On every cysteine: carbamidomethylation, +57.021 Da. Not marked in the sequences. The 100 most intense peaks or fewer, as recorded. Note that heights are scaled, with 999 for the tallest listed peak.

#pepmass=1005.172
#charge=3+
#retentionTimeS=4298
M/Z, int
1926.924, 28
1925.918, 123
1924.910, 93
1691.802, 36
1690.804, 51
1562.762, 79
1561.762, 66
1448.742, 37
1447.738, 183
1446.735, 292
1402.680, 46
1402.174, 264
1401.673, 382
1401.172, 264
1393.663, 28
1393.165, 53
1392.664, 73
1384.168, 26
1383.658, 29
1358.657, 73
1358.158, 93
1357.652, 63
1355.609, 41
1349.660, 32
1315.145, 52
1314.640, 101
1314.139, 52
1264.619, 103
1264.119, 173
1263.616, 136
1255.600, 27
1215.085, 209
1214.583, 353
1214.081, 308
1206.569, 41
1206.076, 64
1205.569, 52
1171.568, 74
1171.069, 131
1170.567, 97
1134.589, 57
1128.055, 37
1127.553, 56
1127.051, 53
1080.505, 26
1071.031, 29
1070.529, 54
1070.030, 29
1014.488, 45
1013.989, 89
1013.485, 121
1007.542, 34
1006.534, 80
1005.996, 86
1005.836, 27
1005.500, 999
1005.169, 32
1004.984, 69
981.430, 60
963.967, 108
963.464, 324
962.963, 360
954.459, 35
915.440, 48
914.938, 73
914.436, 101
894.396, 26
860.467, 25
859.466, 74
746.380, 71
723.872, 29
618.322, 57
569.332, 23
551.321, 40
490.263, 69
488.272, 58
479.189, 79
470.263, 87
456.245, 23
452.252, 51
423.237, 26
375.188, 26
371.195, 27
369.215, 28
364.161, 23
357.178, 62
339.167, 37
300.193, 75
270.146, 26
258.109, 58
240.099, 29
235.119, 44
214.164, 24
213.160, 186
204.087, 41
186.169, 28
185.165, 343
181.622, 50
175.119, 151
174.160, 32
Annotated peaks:
1401.673	y25(2+) isotope
962.963	y16(2+)
1214.583	y21(2+) isotope
185.165	a2
963.464	y16(2+) isotope
1214.081	y21(2+)
1446.735	y12
1402.174	y25(2+) 2nd isotope
1401.172	y25(2+)
1215.085	y21(2+) 2nd isotope
213.160	b2
1447.738	y12 isotope
1264.119	y22(2+) isotope
175.119	y1
1263.616	y22(2+)
1171.069	y20(2+) isotope
1925.918	y16 isotope
1013.485	y17(2+)
963.967	y16(2+) 2nd isotope
1264.619	y22(2+) 2nd isotope
914.436	y15(2+)
1314.640	y23(2+) isotope
1170.567	y20(2+)
1924.910	y16
1358.158	y24(2+) isotope
1013.989	y17(2+) isotope
470.263	b5-18
1562.762	y13 isotope
479.189	int(PHED)
300.193	b3
1171.568	y20(2+) 2nd isotope
859.466	y7
1358.657	y24(2+) 2nd isotope
914.938	y15(2+) isotope
1392.664	y25-17(2+)
746.380	y6
490.263	y4
1561.762	y13
1206.076	y21-17(2+) isotope
1357.652	y24(2+)
488.272	b5
1134.589	y9
618.322	y5
1127.553	y19(2+) isotope
1070.529	y18(2+) isotope
1127.051	y19(2+)
1393.165	y25-17(2+) isotope
1314.139	y23(2+)
1315.145	y23(2+) 2nd isotope
1205.569	y21-17(2+)
1690.804	y14
915.440	y15(2+) 2nd isotope
1402.680	y25(2+) 3rd isotope
1014.488	y17(2+) 2nd isotope
235.119	int(PH)
1206.569	y21-17(2+) 2nd isotope
1448.742	y12 2nd isotope
1128.055	y19(2+) 2nd isotope
1691.802	y14 isotope
1005.169	precursor(3+)
723.872	y12(2+)
1070.030	y18(2+)
1071.031	y18(2+) 2nd isotope
186.169	a2 isotope
369.215	b4-18
1926.924	y16 2nd isotope
1393.663	y25-17(2+) 2nd isotope
375.188	int(VSST)
860.467	y7 isotope
214.164	b2 isotope
364.161	int(PHE)
569.332	b6-18
Sequence: LVSSTVSSNITPHEDPSQQFLQQSLDR [0.99]
Formula: C128H205N37O47 | Theoretical neutral mass: 3012.4789 Da | Bonds covered: 20 of 26 | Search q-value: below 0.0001 | Observed mass: 3012.494 Da

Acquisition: This one is from Cricetulus griseus. Experimental condition: strain: CHO-K1GS (non-antibody producing); material: cell pellet; medium: CD FortiCHO with 4 mM L-glutamine; treatment: cycloheximide before harvest; dose: 100 µg/ml for 5 min; time: 96 h (exponential phase). Proteins were digested with trypsin. The fragmentation method was HCD, and the measurements were made on Orbitrap Eclipse.